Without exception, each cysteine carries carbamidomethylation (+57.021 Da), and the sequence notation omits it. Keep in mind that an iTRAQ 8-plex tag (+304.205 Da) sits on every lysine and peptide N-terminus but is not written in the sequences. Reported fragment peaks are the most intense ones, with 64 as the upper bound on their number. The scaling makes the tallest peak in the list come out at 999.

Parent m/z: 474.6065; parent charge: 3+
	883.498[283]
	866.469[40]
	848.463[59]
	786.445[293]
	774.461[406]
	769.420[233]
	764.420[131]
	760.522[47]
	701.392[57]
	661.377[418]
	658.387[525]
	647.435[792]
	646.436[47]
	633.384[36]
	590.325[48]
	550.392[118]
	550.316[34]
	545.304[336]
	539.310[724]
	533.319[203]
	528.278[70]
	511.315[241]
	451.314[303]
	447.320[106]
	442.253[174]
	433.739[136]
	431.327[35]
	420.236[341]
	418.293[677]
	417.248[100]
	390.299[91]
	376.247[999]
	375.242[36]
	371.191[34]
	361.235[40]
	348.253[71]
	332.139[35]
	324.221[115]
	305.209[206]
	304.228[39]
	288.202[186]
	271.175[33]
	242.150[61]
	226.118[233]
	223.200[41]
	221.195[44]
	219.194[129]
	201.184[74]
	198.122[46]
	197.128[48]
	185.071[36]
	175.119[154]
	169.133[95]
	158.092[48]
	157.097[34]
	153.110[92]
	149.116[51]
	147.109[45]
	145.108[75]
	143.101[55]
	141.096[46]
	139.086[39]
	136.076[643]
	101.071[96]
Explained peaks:
175.119 → y(1) +R
288.202 → y(2) +L
417.248 → y(3) +E
545.304 → y(4) +Q
658.387 → y(5) +L
786.445 → y(6) +Q
883.498 → y(7) +P
442.253 → y(7)^2+
376.247 → b(1) +A
539.310 → b(2) +Y
764.420 → b(4) +PQ
158.092 → y(1)-17
271.175 → y(2)-17
528.278 → y(4)-17
769.420 → y(6)-17
866.469 → y(7)-17
433.739 → y(7)-17^2+
348.253 → a(1)
511.315 → a(2)
198.122 → PQ-28 internal
226.118 → PQ internal
242.150 → QL internal
371.191 → LQE internal
101.071 → imm(Q)
136.076 → imm(Y)
Ranked matches:
- AYPQLQELR (confidence 0.99)
Molecular formula: C57[13C]7H104N17[15N]O18 | Calculated monoisotopic mass: 1420.7981 Da | Backbone bonds with an ion: 8 of 8 | Taxon: Phaeodactylum tricornutum | Precursor neutral mass: 1420.798 Da

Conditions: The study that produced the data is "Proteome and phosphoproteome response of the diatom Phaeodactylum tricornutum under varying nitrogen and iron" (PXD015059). Sample source (organism): Phaeodactylum tricornutum. Peptides were generated by digestion with trypsin. Measured on LTQ Orbitrap Velos.